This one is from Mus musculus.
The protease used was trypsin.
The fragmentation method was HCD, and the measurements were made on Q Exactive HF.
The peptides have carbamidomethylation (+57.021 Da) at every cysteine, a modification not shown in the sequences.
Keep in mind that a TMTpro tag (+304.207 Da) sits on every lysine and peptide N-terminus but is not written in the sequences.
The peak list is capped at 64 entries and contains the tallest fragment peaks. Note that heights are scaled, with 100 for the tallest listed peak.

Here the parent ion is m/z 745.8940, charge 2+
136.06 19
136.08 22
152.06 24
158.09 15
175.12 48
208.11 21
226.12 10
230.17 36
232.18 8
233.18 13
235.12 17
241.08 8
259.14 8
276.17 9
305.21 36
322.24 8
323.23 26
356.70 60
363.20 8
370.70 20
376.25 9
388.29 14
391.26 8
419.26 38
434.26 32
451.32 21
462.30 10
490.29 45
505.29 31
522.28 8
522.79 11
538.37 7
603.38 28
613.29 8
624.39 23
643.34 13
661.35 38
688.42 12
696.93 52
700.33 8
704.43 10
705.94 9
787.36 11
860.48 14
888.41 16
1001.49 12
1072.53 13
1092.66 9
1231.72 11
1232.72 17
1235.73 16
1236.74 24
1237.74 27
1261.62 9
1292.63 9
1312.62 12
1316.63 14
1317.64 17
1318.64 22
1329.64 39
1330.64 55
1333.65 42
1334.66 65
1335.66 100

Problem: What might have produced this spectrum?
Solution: NAITSSYSSTR (almost certain, 99%)

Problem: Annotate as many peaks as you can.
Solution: 175.12 is y1 | 490.29 is b2 | 419.26 is b1 | 305.21 is intact tag | 603.38 is b3 | 136.08 is immonium Y | 888.41 is y8 | 158.09 is y1-NH3 | 860.48 is b6-H2O | 1072.53 is y10 | 1001.49 is y9 | 787.36 is y7 | 462.30 is a2 | 704.43 is b4 | 276.17 is y2 | 363.20 is y3 | 391.26 is a1 | 700.33 is y6 | 613.29 is y5 | 259.14 is y2-NH3